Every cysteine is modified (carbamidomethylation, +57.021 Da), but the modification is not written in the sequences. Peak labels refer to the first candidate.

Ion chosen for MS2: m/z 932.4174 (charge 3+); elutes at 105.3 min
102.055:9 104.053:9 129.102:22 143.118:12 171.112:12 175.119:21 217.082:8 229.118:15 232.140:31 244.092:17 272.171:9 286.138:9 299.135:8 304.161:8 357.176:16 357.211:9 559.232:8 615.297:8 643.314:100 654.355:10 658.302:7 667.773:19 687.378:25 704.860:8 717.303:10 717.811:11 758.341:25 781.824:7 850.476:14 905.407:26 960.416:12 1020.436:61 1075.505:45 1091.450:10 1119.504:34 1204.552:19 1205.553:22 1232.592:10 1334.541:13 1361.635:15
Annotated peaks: y1 = 175.119 | y2 = 304.161 | y5 = 643.314 | y6 = 758.341 | y7 = 905.407 | y8 = 1020.436 | y9 = 1119.504 | y10 = 1232.592 | y11 = 1361.635 | b3 = 357.211 | b5 = 615.297 | b8 = 960.416 | b9 = 1091.450 | b11 = 1334.541 | b11(2+) = 667.773 | b12(2+) = 717.303 | b13(2+) = 781.824 | internal TD = 217.082 | internal EV = 229.118 | internal DQ = 244.092 | internal QVE = 357.176 | immonium E = 102.055 | immonium M = 104.053 | b12(2+) iso1 = 717.811
Possible peptides:
1. KEVEETDEMDQVELVDFDPNQER as its M+1 isotope, probability 90%
Backbone bonds with an ion: 14 of 22
Organism: Homo sapiens

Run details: The specimen is from Homo sapiens. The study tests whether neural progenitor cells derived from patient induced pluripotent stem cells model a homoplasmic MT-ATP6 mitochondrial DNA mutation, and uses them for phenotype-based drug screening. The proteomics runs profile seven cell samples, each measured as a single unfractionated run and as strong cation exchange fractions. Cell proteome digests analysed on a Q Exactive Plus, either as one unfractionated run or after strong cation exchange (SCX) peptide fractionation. Conditions of this sample: method: strong cation exchange fractionation; extract: strong cation exchange peptide fraction; fraction: SCX fraction 3. The digest was prepared with trypsin. Fragmented using HCD.